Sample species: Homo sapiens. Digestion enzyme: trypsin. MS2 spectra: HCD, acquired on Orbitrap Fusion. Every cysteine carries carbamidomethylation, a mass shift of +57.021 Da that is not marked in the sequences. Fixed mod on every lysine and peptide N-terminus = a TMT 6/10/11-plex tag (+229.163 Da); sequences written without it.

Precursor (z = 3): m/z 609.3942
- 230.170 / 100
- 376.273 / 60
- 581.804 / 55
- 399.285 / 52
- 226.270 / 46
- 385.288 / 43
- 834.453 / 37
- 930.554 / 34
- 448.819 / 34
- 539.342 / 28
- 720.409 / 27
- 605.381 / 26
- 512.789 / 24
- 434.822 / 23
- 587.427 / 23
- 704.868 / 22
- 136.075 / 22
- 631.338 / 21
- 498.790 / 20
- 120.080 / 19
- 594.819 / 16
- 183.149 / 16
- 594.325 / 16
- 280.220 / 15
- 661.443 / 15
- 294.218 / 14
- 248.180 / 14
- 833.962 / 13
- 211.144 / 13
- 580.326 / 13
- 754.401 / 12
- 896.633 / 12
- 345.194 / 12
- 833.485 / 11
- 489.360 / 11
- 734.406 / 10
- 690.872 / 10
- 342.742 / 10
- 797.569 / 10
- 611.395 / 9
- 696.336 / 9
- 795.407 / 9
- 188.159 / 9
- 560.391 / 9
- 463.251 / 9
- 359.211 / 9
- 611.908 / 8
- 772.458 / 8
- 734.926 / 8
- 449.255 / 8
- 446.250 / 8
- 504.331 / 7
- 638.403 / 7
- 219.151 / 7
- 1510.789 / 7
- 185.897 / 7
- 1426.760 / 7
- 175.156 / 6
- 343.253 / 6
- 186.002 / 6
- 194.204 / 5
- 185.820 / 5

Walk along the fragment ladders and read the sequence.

Taking the precursor at m/z 609.3942 with its charge of 3+, we get a neutral mass of 1825.161 Da.

y series (read from the C-terminus; start 19.018, water plus a proton):
y1 376.273: +357.255 = K(+229.16)
y2 504.331: +128.058 = Q
y3 605.381: +101.050 = T
y4 720.409: +115.028 = D
y5 833.485: +113.076 = L/I
y6 930.554: +97.069 = P
Last y ion to whole peptide (MH+): 895.61 = a gap that this step does not resolve

The b series is read from the N-terminus and starts from a proton (1.007):
b1 587.427: +586.420 = K(+229.16) with the terminal +229.16
b3 797.569: +210.142 = a gap, perhaps L/I + P
b4 896.633: +99.064 = V

Putting the steps together: K[210.142]VPLDTQK. This is not a full sequence. L is written for L/I.

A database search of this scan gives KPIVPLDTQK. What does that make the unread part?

PI weighs 210.137, for the gap of 210.142.
The whole peptide comes to 1825.165 Da, against 1825.161 measured.

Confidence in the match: very strong, 99%
Explained peaks: whole tag 230.170 | b1²⁺ 294.218 | b2²⁺ 342.742 | y1 376.273 | b3²⁺ 399.285 | b4²⁺ 448.819 | y2 504.331 | b1 587.427 | y3 605.381 | b7²⁺ 611.395 | y4 720.409 | b3 797.569 | y5 833.485 | b4 896.633 | y6 930.554